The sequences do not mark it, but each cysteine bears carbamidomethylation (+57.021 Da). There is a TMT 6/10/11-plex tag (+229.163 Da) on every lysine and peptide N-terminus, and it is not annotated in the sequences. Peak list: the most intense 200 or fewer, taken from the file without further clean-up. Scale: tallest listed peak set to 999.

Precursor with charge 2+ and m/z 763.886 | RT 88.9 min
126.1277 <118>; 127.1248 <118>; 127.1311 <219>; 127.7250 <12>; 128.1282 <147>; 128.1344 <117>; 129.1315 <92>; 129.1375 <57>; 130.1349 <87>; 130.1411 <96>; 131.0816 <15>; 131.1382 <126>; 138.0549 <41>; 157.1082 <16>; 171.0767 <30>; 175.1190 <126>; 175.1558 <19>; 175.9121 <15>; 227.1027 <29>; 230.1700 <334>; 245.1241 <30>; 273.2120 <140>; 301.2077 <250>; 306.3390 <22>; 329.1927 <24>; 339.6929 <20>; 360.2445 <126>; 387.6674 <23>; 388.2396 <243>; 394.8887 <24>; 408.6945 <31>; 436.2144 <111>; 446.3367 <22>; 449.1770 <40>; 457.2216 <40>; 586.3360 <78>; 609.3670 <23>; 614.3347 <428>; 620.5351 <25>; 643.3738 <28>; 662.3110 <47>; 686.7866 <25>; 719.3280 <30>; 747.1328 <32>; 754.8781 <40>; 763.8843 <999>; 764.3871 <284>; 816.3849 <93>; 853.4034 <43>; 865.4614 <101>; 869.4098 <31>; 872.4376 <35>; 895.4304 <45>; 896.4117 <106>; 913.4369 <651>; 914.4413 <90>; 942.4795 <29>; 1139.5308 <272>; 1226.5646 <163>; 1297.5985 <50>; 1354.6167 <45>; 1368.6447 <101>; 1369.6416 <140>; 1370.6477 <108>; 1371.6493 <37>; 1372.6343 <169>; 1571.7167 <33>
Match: ASPEPPGPESSSR
Certainty: 99%
Chemical formula: C61[13C]4H104N17[15N]O24
Theoretical neutral mass: 1525.7575 Da
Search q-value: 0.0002
Organism: Homo sapiens
Order not fixed by the main ion series: P3-E4, P8-E9
Peak identities: 763.8843 -> parent 2+; 913.4369 -> y9; 614.3347 -> b4; 230.1700 -> whole tag; 764.3871 -> parent 2+ isotope; 1139.5308 -> y11; 301.2077 -> b1; 388.2396 -> b2; 127.1311 -> reporter; 1226.5646 -> y12; 128.1282 -> reporter; 273.2120 -> a1; 131.1382 -> reporter; 175.1190 -> y1; 360.2445 -> a2; 126.1277 -> reporter; 127.1248 -> reporter; 128.1344 -> reporter; 436.2144 -> y4; 896.4117 -> y9-NH3; 865.4614 -> b7; 130.1411 -> reporter; 816.3849 -> y8; 129.1315 -> reporter; 914.4413 -> y9 isotope; 130.1349 -> reporter; 586.3360 -> a4; 129.1375 -> reporter; 662.3110 -> y6; 895.4304 -> y9-H2O; 457.2216 -> y9 2+; 754.8781 -> parent-H2O 2+; 408.6945 -> y8 2+; 245.1241 -> y2-NH3; 719.3280 -> y7; 227.1027 -> int(PE); 157.1082 -> y1-H2O

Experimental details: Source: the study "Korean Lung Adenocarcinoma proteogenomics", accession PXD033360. The sample derives from Homo sapiens. Sample conditions: material: lung tissue; clinical group: never-smoker lung adenocarcinoma without EGFR or ALK alteration; extract: tryptic peptides, high-pH reversed-phase fraction, global proteome; fraction: 10. For digestion, trypsin was used. How were the spectra acquired? On Q Exactive, using HCD.